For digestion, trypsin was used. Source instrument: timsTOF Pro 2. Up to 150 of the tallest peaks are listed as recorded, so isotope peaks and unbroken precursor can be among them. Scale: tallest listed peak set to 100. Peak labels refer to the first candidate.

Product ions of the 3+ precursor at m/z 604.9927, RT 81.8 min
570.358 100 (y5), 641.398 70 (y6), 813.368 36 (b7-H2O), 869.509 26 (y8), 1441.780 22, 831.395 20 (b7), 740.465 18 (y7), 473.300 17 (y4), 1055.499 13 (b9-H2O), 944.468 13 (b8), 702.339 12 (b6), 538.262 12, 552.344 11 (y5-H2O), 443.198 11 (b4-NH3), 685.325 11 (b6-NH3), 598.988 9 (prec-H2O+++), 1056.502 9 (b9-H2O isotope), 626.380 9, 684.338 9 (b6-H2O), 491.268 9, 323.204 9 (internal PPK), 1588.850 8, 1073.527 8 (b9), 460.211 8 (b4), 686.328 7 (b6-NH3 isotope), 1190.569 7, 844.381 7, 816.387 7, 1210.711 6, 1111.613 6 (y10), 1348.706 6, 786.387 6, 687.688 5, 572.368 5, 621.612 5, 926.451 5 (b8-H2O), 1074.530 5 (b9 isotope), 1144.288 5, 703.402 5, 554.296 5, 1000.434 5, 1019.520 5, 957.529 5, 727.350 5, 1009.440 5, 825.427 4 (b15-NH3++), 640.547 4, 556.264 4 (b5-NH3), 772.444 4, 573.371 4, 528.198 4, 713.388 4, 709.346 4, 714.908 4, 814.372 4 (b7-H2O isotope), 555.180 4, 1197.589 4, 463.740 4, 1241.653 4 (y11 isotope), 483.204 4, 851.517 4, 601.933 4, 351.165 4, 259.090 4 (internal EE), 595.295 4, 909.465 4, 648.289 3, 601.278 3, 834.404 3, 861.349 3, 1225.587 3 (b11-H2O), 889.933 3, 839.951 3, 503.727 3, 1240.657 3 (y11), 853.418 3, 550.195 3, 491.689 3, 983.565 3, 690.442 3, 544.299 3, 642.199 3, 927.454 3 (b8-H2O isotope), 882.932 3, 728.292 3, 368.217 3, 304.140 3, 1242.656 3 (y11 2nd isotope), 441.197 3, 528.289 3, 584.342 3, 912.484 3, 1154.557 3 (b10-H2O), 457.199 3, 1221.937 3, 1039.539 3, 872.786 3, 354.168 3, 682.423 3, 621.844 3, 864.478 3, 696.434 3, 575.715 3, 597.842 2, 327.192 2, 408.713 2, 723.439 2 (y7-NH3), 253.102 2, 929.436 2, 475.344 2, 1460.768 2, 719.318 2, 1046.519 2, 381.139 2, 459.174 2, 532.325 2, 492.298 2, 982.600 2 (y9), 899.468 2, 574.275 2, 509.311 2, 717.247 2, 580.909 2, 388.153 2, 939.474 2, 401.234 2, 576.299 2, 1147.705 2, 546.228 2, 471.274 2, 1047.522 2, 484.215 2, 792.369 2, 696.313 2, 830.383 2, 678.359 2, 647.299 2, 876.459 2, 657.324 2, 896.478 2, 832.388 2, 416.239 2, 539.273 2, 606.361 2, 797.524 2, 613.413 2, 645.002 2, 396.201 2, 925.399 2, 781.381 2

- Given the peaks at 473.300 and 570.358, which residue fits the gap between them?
  It works out to 97.058, which fits proline (P) (residue mass 97.053).

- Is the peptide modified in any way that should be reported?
  Negative.

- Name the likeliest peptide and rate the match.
  QPFSIEEIEVAPPKTK
Match confidence: 99%

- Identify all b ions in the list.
  b4, b6, b7, b8 and b9.

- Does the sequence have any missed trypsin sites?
  The number of missed sites is 1: after K14.

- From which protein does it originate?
  All-trans-retinol dehydrogenase [NAD(+)] ADH7 (ADH7, P40394), residues 32 to 47.